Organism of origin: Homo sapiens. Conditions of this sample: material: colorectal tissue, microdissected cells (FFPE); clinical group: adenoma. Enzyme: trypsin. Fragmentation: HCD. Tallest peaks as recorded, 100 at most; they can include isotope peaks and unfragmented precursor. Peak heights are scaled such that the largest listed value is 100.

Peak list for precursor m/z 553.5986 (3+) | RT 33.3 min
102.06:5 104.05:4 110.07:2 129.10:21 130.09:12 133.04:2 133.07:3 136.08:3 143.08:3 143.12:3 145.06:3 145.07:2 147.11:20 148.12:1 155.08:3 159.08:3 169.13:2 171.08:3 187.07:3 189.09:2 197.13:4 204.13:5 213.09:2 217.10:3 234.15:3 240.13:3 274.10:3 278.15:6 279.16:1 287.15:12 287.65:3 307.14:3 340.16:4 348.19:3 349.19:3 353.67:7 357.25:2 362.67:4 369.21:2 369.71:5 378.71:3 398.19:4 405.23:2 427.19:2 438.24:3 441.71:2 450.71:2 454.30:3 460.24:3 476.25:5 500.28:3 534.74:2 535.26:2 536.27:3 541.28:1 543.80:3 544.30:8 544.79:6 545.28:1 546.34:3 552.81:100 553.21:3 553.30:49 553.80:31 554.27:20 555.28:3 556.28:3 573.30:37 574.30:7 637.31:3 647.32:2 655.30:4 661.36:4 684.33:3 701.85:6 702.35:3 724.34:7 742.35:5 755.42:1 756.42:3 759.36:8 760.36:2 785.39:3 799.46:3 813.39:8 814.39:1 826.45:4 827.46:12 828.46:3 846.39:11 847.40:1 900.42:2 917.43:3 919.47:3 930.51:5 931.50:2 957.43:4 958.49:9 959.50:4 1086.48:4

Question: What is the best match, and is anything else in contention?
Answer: GRAGPDTSASGEPGANSK (high)

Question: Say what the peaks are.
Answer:
573.30	y6
129.10	y1-H2O
147.11	y1
287.15	y6++
130.09	y1-NH3
846.39	y9
759.36	y8
813.39	b9
724.34	b8-H2O
574.30	y6 13C
742.35	b8
102.06	E immonium
476.25	y5
362.67	b8-H2O++
340.16	int PGAN
398.19	b9-H2O++
1086.48	b12
957.43	b11
287.65	y6++ 13C
234.15	y2
145.06	int SG
348.19	y3
159.08	int SA
187.07	int GE
274.10	int SGE
917.43	y10
785.39	a9
684.33	y7-H2O
171.08	int TS-H2O
155.08	int GP
556.28	y6-NH3
637.31	b7-H2O
534.74	b12-H2O++
900.42	b10
441.71	b10-H2O++
189.09	int TS
427.19	int PGANS
760.36	y8 13C
213.09	int PD
450.71	b10++
148.12	y1 13C
814.39	b9 13C
847.40	y9 13C

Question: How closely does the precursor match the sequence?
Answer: Computed m/z 553.5958, giving +5.0 ppm error.

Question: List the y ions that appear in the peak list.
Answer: y1, y2, y3, y5, y6, y8, y9 and y10.

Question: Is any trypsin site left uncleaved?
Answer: Yes: after R2 (1 in all).